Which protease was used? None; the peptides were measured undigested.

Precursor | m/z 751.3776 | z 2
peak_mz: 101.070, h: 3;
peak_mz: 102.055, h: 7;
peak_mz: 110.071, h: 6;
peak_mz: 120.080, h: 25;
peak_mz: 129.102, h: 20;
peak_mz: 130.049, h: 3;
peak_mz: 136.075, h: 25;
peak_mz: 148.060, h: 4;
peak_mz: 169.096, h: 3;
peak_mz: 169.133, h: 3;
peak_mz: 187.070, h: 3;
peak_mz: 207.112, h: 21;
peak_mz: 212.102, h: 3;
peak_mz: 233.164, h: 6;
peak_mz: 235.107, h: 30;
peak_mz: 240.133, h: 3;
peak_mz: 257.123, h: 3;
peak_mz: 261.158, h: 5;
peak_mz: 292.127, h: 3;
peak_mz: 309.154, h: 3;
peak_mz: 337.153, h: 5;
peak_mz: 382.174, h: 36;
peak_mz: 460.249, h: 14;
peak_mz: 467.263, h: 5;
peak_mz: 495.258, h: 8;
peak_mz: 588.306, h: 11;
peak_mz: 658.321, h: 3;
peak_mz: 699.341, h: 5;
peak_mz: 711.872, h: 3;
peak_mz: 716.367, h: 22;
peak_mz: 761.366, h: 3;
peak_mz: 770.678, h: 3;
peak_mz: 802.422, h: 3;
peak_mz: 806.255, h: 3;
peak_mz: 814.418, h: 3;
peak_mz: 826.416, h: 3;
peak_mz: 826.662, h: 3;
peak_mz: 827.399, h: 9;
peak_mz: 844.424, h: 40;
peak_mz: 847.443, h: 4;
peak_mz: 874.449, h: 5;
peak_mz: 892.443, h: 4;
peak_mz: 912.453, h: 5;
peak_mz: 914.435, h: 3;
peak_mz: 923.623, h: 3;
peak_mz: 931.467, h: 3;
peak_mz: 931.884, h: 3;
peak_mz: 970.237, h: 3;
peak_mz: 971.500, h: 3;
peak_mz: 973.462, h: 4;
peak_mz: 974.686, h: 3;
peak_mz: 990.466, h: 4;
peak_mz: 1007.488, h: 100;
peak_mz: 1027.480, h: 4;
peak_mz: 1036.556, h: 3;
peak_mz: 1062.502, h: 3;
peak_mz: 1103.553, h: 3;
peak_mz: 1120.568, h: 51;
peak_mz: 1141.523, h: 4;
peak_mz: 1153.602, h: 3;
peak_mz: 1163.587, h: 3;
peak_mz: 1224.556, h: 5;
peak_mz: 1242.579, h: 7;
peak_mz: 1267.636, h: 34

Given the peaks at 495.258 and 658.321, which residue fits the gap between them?
Between the peaks lies a gap of 163.063, matching tyrosine (Y), for which the residue mass is 163.063.

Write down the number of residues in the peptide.
Residues: 12.

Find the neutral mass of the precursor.
It is 1500.741 Da, since (m/z − 1.00728) × 2 gives that value.

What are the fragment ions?
460.25 = y4+, 588.31 = y5+, 716.37 = y6+, 844.42 = y7+, 1007.49 = y8+, 1120.57 = y9+, 1267.64 = y10+, 235.11 = b2+, 382.17 = b3+, 495.26 = b4+, 658.32 = b5+, 914.44 = b7+, 699.34 = y6-NH3+, 826.42 = y7-H2O+, 827.40 = y7-NH3+, 990.47 = y8-NH3+, 1103.55 = y9-NH3+, 207.11 = a2+, 467.26 = a4+, 233.16 = internal FL-CO, 257.12 = internal QQ, 261.16 = internal FL, 292.13 = internal YQ, 101.07 = immonium Q, 120.08 = immonium F, 136.08 = immonium Y

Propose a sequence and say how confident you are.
{"AYFLYQQQGRLD": "confident, 99%"}

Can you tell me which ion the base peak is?
The signal at m/z 1007.488 corresponds to y8+, namely the last 8 residues (YQQQGRLD), charge 1+.